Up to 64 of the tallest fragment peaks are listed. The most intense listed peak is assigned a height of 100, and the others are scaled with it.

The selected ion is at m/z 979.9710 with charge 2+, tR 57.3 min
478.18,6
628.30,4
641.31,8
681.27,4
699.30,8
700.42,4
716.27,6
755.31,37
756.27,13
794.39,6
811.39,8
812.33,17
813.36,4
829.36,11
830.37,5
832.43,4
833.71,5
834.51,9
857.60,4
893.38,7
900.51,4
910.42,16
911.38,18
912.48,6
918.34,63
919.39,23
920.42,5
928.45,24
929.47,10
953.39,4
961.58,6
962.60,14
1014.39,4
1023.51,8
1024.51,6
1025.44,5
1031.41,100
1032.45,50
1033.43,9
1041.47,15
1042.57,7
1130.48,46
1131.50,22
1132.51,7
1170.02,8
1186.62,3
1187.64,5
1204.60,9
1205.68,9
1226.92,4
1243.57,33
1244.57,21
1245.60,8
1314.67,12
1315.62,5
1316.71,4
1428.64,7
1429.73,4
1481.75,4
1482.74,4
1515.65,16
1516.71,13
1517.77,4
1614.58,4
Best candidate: AGSEVSNALVLYNYSDEK [near certain]
Mods: none | Precursor mass error: +0.3 ppm | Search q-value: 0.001 | Order not shown by the fragments: A1-V5, S15-K18
Annotation: y8 = 1031.41, y7 = 918.34, y8 isotope = 1032.45, y9 = 1130.48, y6 = 755.31, y10 = 1243.57, b10 = 928.45, y7 isotope = 919.39, y9 isotope = 1131.50, y10 isotope = 1244.57, b10-NH3 = 911.38, b9-NH3 = 812.33, y13 = 1515.65, b10-H2O = 910.42, b11 = 1041.47, y13 isotope = 1516.71, y6 isotope = 756.27, y11 = 1314.67, b9 = 829.36, b10 isotope = 929.47, b12 = 1204.60, y5 = 641.31, b11-H2O = 1023.51, b9-H2O = 811.39, b8-NH3 = 699.30, b11 isotope = 1042.57, y12 = 1428.64, b8 = 716.27, y4 = 478.18, b10-NH3 isotope = 912.48, y11 isotope = 1315.62, b12-NH3 = 1187.64, b9 isotope = 830.37, b9-NH3 isotope = 813.36, b14 = 1481.75, y12 isotope = 1429.73, y8-NH3 = 1014.39, b7-NH3 = 628.30, b8-NH3 isotope = 700.42, b14 isotope = 1482.74, b12-H2O = 1186.62

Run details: Proteolysis was carried out with trypsin. MS2 spectra: CID, acquired on LTQ Orbitrap Velos. MS2 resolution: low (0.5 m/z tolerance).